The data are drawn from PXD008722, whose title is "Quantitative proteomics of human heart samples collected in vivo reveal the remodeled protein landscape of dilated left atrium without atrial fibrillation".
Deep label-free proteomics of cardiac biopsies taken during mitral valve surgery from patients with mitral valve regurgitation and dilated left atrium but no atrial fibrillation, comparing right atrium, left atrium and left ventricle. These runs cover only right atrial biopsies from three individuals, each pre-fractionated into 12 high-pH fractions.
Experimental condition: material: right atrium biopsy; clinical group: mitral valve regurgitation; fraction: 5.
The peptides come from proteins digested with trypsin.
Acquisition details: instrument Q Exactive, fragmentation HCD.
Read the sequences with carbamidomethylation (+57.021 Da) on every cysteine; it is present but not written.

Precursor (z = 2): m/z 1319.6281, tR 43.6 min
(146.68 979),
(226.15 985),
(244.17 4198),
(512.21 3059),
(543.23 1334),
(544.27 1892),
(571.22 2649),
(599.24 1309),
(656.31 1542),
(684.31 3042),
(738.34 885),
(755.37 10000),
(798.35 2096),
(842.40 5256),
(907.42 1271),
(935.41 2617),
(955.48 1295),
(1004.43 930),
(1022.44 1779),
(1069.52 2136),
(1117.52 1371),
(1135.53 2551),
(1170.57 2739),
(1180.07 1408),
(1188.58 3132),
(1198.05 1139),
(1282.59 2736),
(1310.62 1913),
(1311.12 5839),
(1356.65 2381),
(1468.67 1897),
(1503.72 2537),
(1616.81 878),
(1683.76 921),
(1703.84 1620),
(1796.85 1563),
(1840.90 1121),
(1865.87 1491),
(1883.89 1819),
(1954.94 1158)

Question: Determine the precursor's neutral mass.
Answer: M = (m/z − 1.00728) × 2 = 2637.242 Da.

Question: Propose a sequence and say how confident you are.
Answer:
  FN(+0.98)GGGHINHSIFWTNLSPNGGGEPK	secure, 98%

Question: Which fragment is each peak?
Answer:
ion	m/z
y(2)-H2O	226.15
y(2)	244.17
PNGGGE internal	512.21
a(6)	543.23
y(6)	544.27
b(6)	571.22
a(7)	656.31
b(7)	684.31
y(8)-NH3	738.34
y(8)	755.37
b(8)	798.35
y(9)	842.40
a(9)	907.42
b(9)	935.41
y(10)	955.48
b(10)-H2O	1004.43
b(10)	1022.44
y(11)	1069.52
b(11)-H2O	1117.52
b(11)	1135.53
y(12)	1170.57
y(23)-NH3^2	1180.07
y(23)^2	1188.58
b(23)^2	1198.05
b(12)	1282.59
parent-H2O^2	1310.62
parent-NH3^2	1311.12
y(13)	1356.65
b(13)	1468.67
y(14)	1503.72
y(15)	1616.81
b(15)	1683.76
y(16)	1703.84
b(16)	1796.85
y(17)	1840.90
b(17)-H2O	1865.87
b(17)	1883.89
y(18)	1954.94